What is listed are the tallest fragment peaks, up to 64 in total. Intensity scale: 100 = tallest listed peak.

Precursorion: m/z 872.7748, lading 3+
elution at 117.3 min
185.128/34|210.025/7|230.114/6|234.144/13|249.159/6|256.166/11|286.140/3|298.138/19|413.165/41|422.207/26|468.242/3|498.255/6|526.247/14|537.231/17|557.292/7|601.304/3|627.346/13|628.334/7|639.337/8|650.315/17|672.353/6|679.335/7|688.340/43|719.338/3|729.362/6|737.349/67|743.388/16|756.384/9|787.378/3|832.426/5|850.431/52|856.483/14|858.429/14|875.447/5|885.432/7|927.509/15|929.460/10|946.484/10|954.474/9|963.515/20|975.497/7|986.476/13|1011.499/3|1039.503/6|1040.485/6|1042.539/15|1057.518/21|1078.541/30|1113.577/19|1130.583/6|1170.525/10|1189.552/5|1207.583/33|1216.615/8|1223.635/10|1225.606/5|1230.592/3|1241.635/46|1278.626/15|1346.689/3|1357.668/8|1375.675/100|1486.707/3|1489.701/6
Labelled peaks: [(185.13, "b2"), (234.14, "y2"), (256.17, "b3"), (286.14, "internal LDG"), (298.14, "internal PAE"), (413.17, "internal PAED"), (422.21, "y4"), (468.24, "b5-H2O"), (526.25, "internal PAEDL"), (537.23, "y5"), (557.29, "b11(2+)"), (639.34, "internal PAEDLL"), (650.32, "y6"), (679.34, "y13-H2O(2+)"), (688.34, "y13(2+)"), (719.34, "y7-H2O"), (737.35, "y7"), (743.39, "b7"), (832.43, "y8-H2O"), (850.43, "y8"), (856.48, "b8"), (927.51, "b9"), (946.48, "y9-NH3"), (963.52, "y9"), (1042.54, "b10"), (1057.52, "y20-NH3(2+)"), (1078.54, "y10"), (1113.58, "b11"), (1207.58, "y11"), (1223.64, "b12-H2O"), (1241.64, "b12"), (1278.63, "y12"), (1357.67, "y13-H2O"), (1375.68, "y13"), (1486.71, "y14-NH3")]
ID: AIATEEKLADAQPAEDLLSLDGMSK
How sure: 0.99
Runners-up: none
Modified residues: none
Calculated monoisotopic mass: 2615.3000 Da
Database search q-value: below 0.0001
Protein match: Transcription termination/antitermination protein NusA (nusA, Q9HV54)
Position in protein: 420-444
Organism: Pseudomonas aeruginosa
Precursor neutral mass: 2615.303 Da
Order not fixed by the main ion series: A1-I2, T4-K7, G22-M23, S24-K25

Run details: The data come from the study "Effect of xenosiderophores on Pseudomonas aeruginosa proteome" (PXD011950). The origin of the sample is Pseudomonas aeruginosa PAO1. The sample: strain: PAO1; material: cell lysate; medium: iron-starvation medium. Protease used: trypsin. Run on Q Exactive.